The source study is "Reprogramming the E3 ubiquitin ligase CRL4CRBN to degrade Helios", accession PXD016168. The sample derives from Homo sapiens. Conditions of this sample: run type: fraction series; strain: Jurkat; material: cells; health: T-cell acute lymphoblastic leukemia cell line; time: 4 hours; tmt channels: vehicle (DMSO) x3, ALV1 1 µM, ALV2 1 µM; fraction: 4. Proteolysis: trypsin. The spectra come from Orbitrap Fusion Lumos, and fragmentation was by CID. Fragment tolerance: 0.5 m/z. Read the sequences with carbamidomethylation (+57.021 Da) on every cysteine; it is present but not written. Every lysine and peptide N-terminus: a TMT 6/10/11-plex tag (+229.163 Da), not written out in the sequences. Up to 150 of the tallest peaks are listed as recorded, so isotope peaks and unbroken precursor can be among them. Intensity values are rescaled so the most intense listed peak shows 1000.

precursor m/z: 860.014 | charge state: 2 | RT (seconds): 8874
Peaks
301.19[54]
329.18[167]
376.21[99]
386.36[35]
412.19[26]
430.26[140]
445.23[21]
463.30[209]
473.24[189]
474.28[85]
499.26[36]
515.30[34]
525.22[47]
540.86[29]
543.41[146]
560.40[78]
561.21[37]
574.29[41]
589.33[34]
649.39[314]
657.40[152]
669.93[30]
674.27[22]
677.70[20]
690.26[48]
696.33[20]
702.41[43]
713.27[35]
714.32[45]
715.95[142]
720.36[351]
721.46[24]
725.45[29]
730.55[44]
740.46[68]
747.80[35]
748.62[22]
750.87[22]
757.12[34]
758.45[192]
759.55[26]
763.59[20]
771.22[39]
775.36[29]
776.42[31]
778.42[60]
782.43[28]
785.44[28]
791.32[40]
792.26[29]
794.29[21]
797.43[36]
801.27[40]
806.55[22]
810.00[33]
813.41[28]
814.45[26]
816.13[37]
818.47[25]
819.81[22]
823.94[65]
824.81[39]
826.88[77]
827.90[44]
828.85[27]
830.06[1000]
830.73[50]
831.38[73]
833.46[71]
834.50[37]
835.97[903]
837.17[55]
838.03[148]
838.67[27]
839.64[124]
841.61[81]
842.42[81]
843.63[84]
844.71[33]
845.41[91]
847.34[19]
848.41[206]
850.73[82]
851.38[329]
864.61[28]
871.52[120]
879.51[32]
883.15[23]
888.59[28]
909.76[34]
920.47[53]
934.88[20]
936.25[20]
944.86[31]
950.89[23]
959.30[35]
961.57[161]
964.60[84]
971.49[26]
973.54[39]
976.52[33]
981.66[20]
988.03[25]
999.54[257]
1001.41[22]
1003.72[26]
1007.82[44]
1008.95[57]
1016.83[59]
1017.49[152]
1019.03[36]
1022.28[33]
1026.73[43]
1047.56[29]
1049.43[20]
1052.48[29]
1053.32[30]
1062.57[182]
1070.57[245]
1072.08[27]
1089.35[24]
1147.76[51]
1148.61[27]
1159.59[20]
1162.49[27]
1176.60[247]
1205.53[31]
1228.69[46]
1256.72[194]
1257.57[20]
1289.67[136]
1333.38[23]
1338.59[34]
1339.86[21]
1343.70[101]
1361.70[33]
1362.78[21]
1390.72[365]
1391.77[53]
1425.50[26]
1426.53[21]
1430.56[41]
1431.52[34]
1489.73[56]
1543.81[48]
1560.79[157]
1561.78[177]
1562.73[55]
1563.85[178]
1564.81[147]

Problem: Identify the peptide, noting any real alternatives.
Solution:
* VTLNTLQAWSK	99%

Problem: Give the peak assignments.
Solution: {"376.21": "y1", "463.30": "y2", "649.39": "y3", "720.36": "y4", "848.41": "y5", "961.57": "y6", "1062.57": "y7", "1176.60": "y8", "1289.67": "y9", "1390.72": "y10", "329.18": "b1", "430.26": "b2", "543.41": "b3", "657.40": "b4", "758.45": "b5", "871.52": "b6", "999.54": "b7", "1070.57": "b8", "1256.72": "b9", "1343.70": "b10", "445.23": "y2-H2O", "702.41": "y4-H2O", "831.38": "y5-NH3", "1159.59": "y8-NH3", "412.19": "b2-H2O", "525.22": "b3-H2O", "740.46": "b5-H2O", "981.66": "b7-H2O", "301.19": "a1", "515.30": "a3", "851.38": "p-H2O++", "721.46": "y4 13C", "759.55": "b5 13C", "1257.57": "b9 13C", "1391.77": "y10 13C"}

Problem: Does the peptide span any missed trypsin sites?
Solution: None present.